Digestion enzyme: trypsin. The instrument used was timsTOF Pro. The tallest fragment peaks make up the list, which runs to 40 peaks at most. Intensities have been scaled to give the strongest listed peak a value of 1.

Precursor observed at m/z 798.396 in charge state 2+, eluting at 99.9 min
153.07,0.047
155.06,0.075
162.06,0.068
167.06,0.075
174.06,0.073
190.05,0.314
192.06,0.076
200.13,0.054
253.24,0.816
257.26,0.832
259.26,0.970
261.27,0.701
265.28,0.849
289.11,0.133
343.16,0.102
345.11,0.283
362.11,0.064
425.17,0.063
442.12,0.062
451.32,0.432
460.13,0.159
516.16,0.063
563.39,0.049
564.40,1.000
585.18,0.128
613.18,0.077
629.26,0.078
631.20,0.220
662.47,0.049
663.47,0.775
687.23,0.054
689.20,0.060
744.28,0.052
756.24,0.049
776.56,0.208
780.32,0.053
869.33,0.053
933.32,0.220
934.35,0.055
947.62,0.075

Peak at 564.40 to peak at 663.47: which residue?
Subtraction gives 99.07, which matches the residue mass of valine (V) (99.07).

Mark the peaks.
451.32 -> y1, 564.40 -> y2, 663.47 -> y3, 776.56 -> y4, 947.62 -> y6, 190.05 -> b1, 362.11 -> b3, 933.32 -> b9, 585.18 -> b6-CH4SO, 756.24 -> b8-CH4SO, 869.33 -> b9-CH4SO, 162.06 -> a1, 345.11 -> int DGGD

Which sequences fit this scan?
[+42.0106]-M[+15.9949]DGGDDGNLVIK[+304.2071] - confident, 99%

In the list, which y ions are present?
y1, y2, y3, y4 and y6.

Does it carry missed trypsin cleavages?
Missed cleavages: none.